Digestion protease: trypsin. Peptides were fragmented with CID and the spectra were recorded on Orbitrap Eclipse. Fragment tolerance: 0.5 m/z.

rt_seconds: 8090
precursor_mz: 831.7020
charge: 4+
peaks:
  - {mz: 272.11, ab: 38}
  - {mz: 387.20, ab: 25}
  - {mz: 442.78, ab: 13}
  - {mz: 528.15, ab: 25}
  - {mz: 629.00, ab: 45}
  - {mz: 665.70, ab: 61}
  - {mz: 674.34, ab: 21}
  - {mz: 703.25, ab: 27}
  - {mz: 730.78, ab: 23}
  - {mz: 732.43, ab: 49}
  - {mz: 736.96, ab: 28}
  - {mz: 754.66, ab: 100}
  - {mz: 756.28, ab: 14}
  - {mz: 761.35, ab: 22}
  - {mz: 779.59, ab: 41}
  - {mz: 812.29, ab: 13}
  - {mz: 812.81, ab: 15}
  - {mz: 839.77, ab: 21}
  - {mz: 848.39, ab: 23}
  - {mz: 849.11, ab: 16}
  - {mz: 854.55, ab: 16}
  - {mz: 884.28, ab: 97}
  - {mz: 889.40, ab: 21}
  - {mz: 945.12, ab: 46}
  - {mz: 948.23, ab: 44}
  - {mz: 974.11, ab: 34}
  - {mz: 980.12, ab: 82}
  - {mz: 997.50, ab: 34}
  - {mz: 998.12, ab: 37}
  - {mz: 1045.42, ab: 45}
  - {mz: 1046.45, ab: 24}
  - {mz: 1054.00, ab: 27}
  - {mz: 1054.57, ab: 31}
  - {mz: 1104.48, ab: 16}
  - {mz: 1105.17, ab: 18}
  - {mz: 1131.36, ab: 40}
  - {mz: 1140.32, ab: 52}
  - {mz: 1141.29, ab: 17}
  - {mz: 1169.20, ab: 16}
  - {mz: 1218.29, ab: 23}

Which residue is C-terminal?
Arginine (R).

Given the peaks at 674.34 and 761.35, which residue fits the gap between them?
The residue mass of serine (S) is 87.03, which matches the gap of 87.01.

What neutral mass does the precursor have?
Using (m/z − 1.00728) × 4, the mass is 3322.779 Da.

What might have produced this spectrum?
(tmtpro)-SHEILGISDPQTLAQVLTAGVQSSLSDPR [very high]

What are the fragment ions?
- y2 +PR, 272.11
- y3 +D, 387.20
- y6 +SLS, 674.34
- y7 +S, 761.35
- y8 +Q, 889.40
- y10 +GV, 1045.42
- y15++, 779.59
- b5++, 442.78
- b7 +GI, 1054.57
- b7++, 528.15
- b9++ +SD, 629.00
- b13++, 848.39
- b15++ +AQ, 948.23
- b16++ +V, 997.50
- b17++ +L, 1054.00
- b18++ +T, 1104.48
- b19++ +A, 1140.32
- b21++ +GV, 1218.29
- b14++ or b5, 884.28
- y10 isotope, 1046.45

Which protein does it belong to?
Retinol-binding protein 3 (Rbp3, P49194), residues 58 to 86.

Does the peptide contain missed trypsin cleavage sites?
Zero missed sites.

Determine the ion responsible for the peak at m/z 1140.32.
The ion b19++ accounts for m/z 1140.32: the first 19 residues (SHEILGISDPQTLAQVLTA), charge 2+.